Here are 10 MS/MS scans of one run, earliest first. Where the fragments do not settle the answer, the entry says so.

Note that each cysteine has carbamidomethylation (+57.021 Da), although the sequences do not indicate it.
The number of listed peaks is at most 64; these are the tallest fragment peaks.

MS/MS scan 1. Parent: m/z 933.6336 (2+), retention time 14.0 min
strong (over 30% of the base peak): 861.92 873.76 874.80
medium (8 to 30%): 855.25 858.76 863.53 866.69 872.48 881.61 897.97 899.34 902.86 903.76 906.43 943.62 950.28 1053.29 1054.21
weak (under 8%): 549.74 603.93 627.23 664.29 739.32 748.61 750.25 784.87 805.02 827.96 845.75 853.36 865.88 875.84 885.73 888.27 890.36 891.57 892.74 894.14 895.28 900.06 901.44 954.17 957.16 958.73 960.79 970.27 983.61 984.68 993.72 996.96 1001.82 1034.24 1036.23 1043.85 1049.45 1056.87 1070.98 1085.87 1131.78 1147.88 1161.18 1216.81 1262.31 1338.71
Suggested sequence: unassigned

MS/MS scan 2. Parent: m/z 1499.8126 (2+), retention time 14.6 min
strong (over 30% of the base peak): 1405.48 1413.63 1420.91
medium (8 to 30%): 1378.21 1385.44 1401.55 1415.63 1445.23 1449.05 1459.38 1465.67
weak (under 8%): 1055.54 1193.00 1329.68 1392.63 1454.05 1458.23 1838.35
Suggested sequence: not identified

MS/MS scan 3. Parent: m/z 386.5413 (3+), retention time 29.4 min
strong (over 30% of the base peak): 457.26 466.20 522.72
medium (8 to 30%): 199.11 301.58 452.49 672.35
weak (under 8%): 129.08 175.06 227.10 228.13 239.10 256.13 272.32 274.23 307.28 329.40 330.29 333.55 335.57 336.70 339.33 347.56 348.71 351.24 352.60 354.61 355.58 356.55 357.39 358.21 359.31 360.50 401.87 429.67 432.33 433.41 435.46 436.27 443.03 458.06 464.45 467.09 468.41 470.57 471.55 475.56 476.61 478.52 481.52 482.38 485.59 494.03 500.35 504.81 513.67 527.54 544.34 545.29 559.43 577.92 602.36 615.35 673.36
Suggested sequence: unidentified

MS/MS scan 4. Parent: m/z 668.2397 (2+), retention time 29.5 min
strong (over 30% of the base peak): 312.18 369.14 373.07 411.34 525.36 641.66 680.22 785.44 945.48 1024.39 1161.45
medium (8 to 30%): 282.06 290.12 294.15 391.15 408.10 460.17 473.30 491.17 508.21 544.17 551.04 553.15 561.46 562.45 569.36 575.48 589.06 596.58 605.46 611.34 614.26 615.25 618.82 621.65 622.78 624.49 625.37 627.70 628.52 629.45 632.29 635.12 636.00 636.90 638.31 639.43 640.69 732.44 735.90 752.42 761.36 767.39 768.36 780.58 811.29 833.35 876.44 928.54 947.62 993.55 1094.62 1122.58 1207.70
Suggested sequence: not identified

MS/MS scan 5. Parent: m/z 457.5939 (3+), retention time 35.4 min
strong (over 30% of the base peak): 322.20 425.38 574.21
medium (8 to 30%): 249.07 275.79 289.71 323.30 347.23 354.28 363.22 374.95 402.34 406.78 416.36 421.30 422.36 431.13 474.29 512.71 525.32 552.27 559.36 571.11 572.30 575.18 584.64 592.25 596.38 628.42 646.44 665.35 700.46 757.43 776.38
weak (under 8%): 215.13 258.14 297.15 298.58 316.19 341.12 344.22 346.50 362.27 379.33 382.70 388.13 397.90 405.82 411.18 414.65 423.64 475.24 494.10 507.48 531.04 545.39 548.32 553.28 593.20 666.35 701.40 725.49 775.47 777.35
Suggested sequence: VRAPTAESLVAEK (99%)
Mods: none; Chemical formula: C59H103N17O20; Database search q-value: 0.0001
Ion assignments:
m/z 347.23: y_3
m/z 559.36: y_5
m/z 646.44: y_6
m/z 775.47: y_7
m/z 474.29: y_9^2
m/z 525.32: b_5
m/z 596.38: b_6
m/z 725.49: b_7
m/z 363.22: b_7^2
m/z 406.78: b_8^2
m/z 548.32: b_11^2
m/z 258.14: y_2-18
m/z 289.71: b_6-18^2
m/z 354.28: b_7-18^2

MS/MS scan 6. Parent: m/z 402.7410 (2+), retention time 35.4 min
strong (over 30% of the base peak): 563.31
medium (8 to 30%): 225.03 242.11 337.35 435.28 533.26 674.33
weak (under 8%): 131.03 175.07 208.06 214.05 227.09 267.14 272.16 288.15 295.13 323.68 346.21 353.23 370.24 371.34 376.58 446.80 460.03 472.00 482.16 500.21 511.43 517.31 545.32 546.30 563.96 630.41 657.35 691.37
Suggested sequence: LKMSGLR (55%); alternatively LQAFLGR (20%)
The fragments do not clearly separate these candidates.
Ion assignments, assuming the first:
m/z 175.07: y_1
m/z 288.15: y_2
m/z 563.31: y_5
m/z 691.37: y_6
m/z 346.21: y_6^2
m/z 242.11: b_2
m/z 517.31: b_5
m/z 546.30: y_5-17
m/z 674.33: y_6-17
m/z 337.35: y_6-18^2
m/z 225.03: b_2-17

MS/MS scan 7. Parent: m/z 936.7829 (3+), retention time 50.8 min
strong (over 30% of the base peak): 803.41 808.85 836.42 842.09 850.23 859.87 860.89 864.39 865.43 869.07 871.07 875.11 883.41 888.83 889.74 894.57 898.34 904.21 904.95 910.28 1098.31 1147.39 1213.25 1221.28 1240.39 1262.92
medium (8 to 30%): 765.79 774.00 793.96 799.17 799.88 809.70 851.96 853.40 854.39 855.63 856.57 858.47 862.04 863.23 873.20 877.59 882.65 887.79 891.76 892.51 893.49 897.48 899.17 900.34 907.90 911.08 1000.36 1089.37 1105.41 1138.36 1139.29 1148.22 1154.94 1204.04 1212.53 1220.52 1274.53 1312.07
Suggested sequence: no confident match

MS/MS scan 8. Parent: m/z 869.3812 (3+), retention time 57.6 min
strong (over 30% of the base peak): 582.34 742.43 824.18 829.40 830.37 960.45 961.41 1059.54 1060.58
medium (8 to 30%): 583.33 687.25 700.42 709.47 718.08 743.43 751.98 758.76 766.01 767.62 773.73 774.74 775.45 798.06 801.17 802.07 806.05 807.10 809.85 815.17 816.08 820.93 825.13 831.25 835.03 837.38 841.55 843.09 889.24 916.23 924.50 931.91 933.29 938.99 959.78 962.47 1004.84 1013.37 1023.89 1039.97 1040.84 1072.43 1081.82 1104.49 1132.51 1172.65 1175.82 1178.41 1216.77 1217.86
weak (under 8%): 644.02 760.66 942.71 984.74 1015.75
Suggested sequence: GSLGMDQGDDKSNELVMSCPYFR (99%)
Mods: only the fixed ones; Chemical formula: C108H168N30O39S3; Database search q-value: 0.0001
Ion assignments:
m/z 582.34: y_4
m/z 742.43: y_5
m/z 829.40: y_6
m/z 960.45: y_7
m/z 1059.54: y_8
m/z 1172.65: y_9
m/z 751.98: y_12^2
m/z 1104.49: b_11
m/z 718.08: b_14^2
m/z 824.18: b_16^2
m/z 1216.77: b_22^2
m/z 961.41: y_7 M+1

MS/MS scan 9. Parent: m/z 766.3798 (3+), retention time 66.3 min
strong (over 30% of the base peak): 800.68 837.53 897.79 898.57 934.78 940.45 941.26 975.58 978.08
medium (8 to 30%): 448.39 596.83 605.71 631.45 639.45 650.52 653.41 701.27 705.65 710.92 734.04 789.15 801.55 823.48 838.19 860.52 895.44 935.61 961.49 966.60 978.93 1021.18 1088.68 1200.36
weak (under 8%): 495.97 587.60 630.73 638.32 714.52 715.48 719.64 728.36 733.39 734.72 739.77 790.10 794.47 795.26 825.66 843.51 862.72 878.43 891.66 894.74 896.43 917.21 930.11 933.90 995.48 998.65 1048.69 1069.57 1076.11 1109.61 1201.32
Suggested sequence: no peptide assigned

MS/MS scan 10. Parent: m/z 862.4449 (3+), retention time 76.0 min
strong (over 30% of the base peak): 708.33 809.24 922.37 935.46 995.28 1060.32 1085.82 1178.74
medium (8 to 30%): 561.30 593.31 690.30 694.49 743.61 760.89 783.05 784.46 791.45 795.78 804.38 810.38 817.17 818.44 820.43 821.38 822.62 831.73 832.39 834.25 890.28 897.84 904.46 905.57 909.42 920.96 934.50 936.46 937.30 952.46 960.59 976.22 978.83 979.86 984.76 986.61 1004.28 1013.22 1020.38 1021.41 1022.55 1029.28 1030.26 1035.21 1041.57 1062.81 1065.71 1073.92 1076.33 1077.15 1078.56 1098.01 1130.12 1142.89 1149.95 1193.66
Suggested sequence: EASQYFILLILTDGVITDMADTR (99%)
Mods: none; Chemical formula: C115H185N27O38S; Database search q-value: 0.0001
Ion assignments:
m/z 593.31: y_5
m/z 708.33: y_6
m/z 809.24: y_7
m/z 922.37: y_8
m/z 1021.41: y_9
m/z 1078.56: y_10
m/z 1193.66: y_11
m/z 760.89: y_14^2
m/z 1004.28: y_18^2
m/z 1085.82: y_19^2
m/z 1149.95: y_20^2
m/z 952.46: b_8
m/z 1065.71: b_9
m/z 1178.74: b_10
m/z 783.05: b_14^2
m/z 1062.81: b_19^2
m/z 561.30: b_5-18
m/z 821.38: b_7-18
m/z 934.50: b_8-18
m/z 935.46: b_8-17
m/z 810.38: y_7 M+1
m/z 936.46: b_8-17 M+1

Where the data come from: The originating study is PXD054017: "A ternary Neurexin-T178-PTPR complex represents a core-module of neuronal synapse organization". The study covers Mus musculus and Rattus norvegicus. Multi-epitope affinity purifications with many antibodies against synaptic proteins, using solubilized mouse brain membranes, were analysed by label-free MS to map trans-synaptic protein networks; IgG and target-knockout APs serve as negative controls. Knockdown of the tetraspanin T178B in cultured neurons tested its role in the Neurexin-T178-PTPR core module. Sample conditions: material: brain membrane fraction; treatment: control IgG affinity purification; method: Orbitrap Elite, CID top10. The peptides result from digestion with trypsin. The experiment used CID for fragmentation. Low-resolution MS/MS; allow 0.5 m/z on fragment masses.